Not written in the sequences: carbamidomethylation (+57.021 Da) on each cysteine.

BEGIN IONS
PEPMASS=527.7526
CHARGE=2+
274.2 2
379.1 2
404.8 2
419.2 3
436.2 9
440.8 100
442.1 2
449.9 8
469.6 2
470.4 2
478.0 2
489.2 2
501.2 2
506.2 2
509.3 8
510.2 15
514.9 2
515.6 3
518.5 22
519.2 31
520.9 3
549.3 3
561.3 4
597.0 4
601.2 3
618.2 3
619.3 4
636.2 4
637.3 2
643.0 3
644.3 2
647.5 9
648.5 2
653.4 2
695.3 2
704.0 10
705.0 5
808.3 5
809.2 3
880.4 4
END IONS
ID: SSPFSLGM(ox)GR
Certainty: 0.99
Modifications: oxidation on M8
Chemical formula: C44H71N13O15S
Bonds covered: 5 of 9
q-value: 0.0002
Observed mass: 1053.491 Da
Residues the ladder does not order: P3-F4, M8-R10
Peak annotations:
379.1 → y3
436.2 → y4
440.8 → y8 2+
506.2 → b5
519.2 → precursor-H2O 2+
549.3 → y5
601.2 → b6-H2O
618.2 → y6-H2O
636.2 → y6

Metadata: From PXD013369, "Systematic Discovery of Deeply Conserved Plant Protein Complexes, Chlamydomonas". Sampled organism(s): Chlamydomonas reinhardtii. Recorded for this sample: run type: fraction series; strain: UTEX 2337 (cell wall-less); material: whole cells; extract: nuclear extract (CelLytic PN kit); method: size exclusion fractionation (BioSep-SEC-s4000), Orbitrap Fusion; fraction: 14. Digestion: trypsin. Fragments were measured at unit resolution, so match them within 0.5 m/z.